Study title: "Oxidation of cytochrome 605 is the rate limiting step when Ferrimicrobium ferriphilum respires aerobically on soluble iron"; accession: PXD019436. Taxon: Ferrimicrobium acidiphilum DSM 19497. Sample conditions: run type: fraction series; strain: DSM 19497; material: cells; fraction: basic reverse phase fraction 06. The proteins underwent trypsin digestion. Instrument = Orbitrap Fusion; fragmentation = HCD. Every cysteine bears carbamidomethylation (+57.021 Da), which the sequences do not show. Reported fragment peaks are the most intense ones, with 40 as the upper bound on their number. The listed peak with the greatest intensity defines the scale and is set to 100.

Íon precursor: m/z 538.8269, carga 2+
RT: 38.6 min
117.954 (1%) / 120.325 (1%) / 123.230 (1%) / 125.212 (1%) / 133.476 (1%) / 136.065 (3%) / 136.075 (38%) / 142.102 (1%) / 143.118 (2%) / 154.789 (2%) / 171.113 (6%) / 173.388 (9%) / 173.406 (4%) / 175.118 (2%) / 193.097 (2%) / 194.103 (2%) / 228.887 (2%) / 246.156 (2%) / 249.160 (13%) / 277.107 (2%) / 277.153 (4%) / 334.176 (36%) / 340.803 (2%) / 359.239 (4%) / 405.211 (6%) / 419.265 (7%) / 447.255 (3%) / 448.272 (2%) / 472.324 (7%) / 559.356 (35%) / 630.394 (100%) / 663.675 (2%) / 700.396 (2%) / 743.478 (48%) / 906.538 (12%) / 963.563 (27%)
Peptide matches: {"LGYIASLLAR": "99%"}
Modifications: none | Formula: C50H85N13O13 | Calculated monoisotopic mass: 1075.6390 Da | Mass error: +0.2 ppm | Bonds covered: 9 of 9 | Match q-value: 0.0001 | Taxon: Ferrimicrobium acidiphilum | Neutral mass: 1075.639 Da | Residues whose order the peaks leave open: none
Explained peaks: 136.08 imm(Y), 143.12 a2, 171.11 b2, 175.12 y1, 246.16 y2, 249.16 int. YI-CO, 277.15 int. YI, 334.18 b3, 359.24 y3, 405.21 int. GYIA, 419.27 a4, 447.26 b4, 472.32 y4, 559.36 y5, 630.39 y6, 700.40 b7-H2O, 743.48 y7, 906.54 y8, 963.56 y9